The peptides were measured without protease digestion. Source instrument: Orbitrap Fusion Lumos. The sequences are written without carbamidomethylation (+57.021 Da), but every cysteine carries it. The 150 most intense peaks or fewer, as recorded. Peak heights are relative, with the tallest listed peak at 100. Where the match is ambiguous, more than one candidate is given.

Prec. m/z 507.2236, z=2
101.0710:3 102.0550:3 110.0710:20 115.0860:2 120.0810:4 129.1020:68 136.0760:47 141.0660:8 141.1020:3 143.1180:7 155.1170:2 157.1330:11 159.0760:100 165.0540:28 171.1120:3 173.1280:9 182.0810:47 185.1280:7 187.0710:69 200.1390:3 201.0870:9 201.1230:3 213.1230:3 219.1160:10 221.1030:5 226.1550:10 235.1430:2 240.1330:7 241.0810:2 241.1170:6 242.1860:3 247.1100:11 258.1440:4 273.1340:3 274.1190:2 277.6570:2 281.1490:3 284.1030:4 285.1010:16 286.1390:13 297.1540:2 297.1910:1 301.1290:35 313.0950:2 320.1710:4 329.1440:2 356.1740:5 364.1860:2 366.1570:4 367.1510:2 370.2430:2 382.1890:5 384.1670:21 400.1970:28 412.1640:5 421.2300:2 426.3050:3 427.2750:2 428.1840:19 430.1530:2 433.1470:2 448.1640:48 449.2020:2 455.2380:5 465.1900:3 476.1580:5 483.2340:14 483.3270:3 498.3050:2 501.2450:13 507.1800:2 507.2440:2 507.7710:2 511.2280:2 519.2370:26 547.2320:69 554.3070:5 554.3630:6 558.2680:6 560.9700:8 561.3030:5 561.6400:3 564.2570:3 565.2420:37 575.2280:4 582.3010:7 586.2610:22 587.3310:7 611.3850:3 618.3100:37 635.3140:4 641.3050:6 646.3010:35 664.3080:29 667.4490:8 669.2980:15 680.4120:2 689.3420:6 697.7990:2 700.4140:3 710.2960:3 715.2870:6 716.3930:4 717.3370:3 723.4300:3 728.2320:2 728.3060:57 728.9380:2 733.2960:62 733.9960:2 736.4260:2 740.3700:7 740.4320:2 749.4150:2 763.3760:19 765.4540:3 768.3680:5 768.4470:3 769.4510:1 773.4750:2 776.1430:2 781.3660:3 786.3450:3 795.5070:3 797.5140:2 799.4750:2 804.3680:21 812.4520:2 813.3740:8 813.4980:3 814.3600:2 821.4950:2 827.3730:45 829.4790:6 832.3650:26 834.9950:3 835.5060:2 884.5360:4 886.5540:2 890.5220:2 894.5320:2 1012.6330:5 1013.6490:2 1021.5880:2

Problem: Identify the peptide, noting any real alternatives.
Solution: DAVYHM(ox)VY
How sure: 99%

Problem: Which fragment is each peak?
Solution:
m/z 182.08: y1 +Y
m/z 281.15: y2 +V
m/z 428.18: y3 +M(ox)
m/z 565.24: y4 +H
m/z 728.31: y5 +Y
m/z 827.37: y6 +V
m/z 187.07: b2 +DA
m/z 286.14: b3 +V
m/z 449.20: b4 +Y
m/z 586.26: b5 +H
m/z 733.30: b6 +M(ox)
m/z 367.15: b6^2+
m/z 832.37: b7 +V
m/z 364.19: y3-CH4SO
m/z 501.25: y4-CH4SO
m/z 547.23: y4-H2O
m/z 664.31: y5-CH4SO
m/z 763.38: y6-CH4SO
m/z 669.30: b6-CH4SO
m/z 715.29: b6-H2O
m/z 768.37: b7-CH4SO
m/z 814.36: b7-H2O
m/z 159.08: a2
m/z 258.14: a3
m/z 558.27: a5
m/z 804.37: a7
m/z 143.12: int AV-CO
m/z 171.11: int AV
m/z 219.12: int M(ox)V-CO
m/z 247.11: int M(ox)V
m/z 273.13: int YH-CO
m/z 285.10: int HM(ox)
m/z 301.13: int YH
m/z 384.17: int HM(ox)V
m/z 400.20: int VYH
m/z 448.16: int YHM(ox)
m/z 110.07: H immonium
m/z 136.08: Y immonium